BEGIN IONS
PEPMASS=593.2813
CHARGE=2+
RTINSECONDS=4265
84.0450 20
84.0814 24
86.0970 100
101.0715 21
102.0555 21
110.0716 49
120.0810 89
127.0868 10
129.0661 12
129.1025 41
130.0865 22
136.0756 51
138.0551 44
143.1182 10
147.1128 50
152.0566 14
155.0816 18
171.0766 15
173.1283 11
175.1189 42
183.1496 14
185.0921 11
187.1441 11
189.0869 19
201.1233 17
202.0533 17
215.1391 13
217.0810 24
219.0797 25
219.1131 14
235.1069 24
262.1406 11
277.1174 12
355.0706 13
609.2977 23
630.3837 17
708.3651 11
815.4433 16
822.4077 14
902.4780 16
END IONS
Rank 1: TDFNVNSGGFK, probability 0.99
Chemical formula: C52H76N14O18; Calculated mass: 1184.5462 Da; Error: +1.6 ppm; Share of listed intensity explained: 32%; Bonds covered: 5 of 10; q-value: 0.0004; Source protein: Cubilin homolog (cubn-1, Q20911); Position in protein: 3492-3502; Order not shown by the fragments: T1-D2, N6-F10
Explained peaks:
| m/z | ion |
|---|---|
| 84.08 | imm. K-NH3 |
| 120.08 | imm. F |
| 129.10 | y1-H2O |
| 130.09 | y1-NH3 |
| 147.11 | y1 |
| 189.09 | a2 |
| 217.08 | b2 |
| 609.30 | y6 |
| 708.37 | y7 |
| 822.41 | y8 |

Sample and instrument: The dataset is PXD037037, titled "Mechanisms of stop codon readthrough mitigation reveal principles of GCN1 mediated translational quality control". Organisms in this study: Caenorhabditis elegans and Homo sapiens. Proteins were proteolysed with trypsin. Instrument: Q Exactive HF; fragmentation: HCD.